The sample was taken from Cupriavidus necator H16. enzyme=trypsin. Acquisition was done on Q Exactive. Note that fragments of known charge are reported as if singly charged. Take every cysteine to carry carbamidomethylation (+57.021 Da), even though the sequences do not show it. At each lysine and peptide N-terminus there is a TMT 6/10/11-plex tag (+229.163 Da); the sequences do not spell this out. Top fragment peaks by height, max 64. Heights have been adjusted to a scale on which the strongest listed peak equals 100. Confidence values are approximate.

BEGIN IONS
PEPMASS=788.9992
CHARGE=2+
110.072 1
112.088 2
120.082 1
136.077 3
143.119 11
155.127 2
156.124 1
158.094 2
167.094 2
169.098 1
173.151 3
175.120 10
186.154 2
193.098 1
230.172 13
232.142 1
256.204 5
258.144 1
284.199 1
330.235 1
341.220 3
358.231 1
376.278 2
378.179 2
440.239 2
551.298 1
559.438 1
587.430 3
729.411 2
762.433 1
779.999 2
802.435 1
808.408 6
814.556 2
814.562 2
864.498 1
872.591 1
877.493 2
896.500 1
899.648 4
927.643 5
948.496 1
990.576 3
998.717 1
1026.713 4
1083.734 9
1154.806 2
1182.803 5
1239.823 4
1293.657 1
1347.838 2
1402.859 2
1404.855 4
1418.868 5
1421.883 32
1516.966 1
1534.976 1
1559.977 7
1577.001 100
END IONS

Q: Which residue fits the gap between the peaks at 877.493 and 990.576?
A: The match is leucine or isoleucine (L/I): gap 113.083, residue mass 113.084.

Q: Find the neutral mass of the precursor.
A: Taking the proton mass 1.00728 off the m/z and then multiplying by 2 gives 1575.984 Da.

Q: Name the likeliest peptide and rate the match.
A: KLNLVGVGYR
How sure: near certain, 99%

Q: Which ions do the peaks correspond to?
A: immonium R-NH3 (112.088); immonium Y (136.077); y(1)-NH3 (158.094); y(1) (175.120); intact tag (230.172); int LNL (341.220); y(3)-NH3 (378.179); y(5) (551.298); a(1) (559.438); b(1) (587.430); p-H2O++ (779.999); b(3) (814.556); y(8) (877.493); a(4) (899.648); b(4) (927.643); y(9) (990.576); a(5) (998.717); b(5) (1026.713); b(6) (1083.734); a(7) (1154.806); b(7) (1182.803); b(8) (1239.823); p (1577.001)

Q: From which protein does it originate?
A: Large ribosomal subunit protein uL6 (rplF, Q0K634), residues 86 to 95.

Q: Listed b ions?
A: b1, b3, b4, b5, b6, b7 and b8.